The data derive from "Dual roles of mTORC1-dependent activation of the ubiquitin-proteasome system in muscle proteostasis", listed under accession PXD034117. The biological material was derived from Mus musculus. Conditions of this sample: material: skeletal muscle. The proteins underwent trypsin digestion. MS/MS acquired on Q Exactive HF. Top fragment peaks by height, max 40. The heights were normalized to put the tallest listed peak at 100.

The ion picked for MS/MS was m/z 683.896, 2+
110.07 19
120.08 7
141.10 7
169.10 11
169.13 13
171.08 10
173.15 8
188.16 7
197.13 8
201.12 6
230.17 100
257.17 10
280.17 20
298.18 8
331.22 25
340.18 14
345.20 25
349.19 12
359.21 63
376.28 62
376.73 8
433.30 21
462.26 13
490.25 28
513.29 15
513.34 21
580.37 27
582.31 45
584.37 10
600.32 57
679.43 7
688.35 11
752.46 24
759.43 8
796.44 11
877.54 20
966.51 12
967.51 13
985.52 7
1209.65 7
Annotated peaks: y1 (376.28); y2 (433.30); y3 (580.37); y4 (679.43); y6 (877.54); b1 (359.21); b2 (490.25); b4 (688.35); a1 (331.22); a2 (462.26); int(PTV-H2O) (280.17); int(PTV) (298.18); imm(F) (120.08); intact tag (230.17)
Shortlist:
#1 (tmt)-EMPTVFGK(tmt), secure
Modified residues: a TMT 6/10/11-plex tag on the N-terminus and a TMT 6/10/11-plex tag on K8; Elemental formula: C57[13C]8H105N11[15N]2O16S; Share of listed intensity explained: 52%; Protein match: EH domain-containing protein 2 (Ehd2, Q8BH64)
Another precursor seems to contribute: (tmt)-DPASPVTSLVVPAAHK(tmt) (3+), giving b3 (513.29); y2 (513.34); y3 (584.37); b4 (600.32); y5 (752.46); b6 (796.44)